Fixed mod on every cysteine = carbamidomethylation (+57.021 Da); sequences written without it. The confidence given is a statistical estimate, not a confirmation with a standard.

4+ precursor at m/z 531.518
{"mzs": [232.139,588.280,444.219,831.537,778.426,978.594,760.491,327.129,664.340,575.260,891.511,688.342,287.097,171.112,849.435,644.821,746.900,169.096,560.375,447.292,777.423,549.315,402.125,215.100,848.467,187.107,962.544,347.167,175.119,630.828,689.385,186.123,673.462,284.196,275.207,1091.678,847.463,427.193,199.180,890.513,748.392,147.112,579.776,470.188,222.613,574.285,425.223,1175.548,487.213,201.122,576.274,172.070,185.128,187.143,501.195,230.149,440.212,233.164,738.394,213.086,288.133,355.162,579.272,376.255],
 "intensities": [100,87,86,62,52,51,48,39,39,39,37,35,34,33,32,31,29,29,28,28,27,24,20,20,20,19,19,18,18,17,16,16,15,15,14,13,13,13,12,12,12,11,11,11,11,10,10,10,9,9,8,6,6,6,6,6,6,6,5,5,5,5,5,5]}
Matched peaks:
175.119  y1+ +R
232.139  y2+ +G
347.167  y3+ +D
444.219  y4+ +P
222.613  y4++
575.260  y5+ +M
288.133  y5++
688.342  y6+ +I
171.112  b2+ +GL
748.392  b7+
849.435  b8+ +T
425.223  b8++
1175.548  b11+ +PDN
588.280  b11++
644.821  b12++ +L
427.193  y4-NH3+
579.272  b11-H2O++
327.129  internal PDN
440.212  internal PDNL
Rank 1: GLVHGHFTPDNLFIMPDGR
Assignment confidence: firm, 99%
Alternative assignments: none in contention
Mods: none
Intensity explained: 41%
Order not fixed by the main ion series: G1-L2, V3-F7, P9-N11

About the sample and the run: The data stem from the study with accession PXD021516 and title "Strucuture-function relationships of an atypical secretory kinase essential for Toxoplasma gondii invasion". The biological source of the sample is Toxoplasma gondii GT1. The digesting enzyme was trypsin. The data come from Q Exactive Plus.